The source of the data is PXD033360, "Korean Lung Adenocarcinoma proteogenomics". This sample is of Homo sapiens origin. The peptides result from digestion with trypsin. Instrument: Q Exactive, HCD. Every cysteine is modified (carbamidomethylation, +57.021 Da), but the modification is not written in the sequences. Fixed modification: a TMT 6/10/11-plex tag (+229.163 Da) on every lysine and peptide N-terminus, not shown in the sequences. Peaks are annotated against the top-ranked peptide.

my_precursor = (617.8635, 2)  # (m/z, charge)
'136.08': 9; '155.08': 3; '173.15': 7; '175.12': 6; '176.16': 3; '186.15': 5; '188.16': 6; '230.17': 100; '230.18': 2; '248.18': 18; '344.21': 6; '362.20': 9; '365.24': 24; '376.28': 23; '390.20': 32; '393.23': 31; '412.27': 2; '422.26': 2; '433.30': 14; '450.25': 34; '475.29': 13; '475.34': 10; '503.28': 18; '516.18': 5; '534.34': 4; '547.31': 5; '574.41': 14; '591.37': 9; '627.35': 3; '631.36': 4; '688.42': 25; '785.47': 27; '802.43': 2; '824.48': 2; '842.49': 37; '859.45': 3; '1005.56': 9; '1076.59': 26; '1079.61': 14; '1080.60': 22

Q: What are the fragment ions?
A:
Imm-Y: 136.08
internal-GP: 155.08
cleaved tag: 230.17
a1: 365.24
y1: 376.28
b1: 393.23
a2: 422.26
y2: 433.30
b2: 450.25
y3: 534.34
b3: 547.31
y4: 591.37
y5: 688.42
y6: 785.47
b6: 802.43
y7-H2O: 824.48
y7: 842.49
b7: 859.45

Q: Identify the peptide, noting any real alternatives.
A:
1) YGPPGTGK - very high, 99%

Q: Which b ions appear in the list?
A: b1, b2, b3, b6 and b7.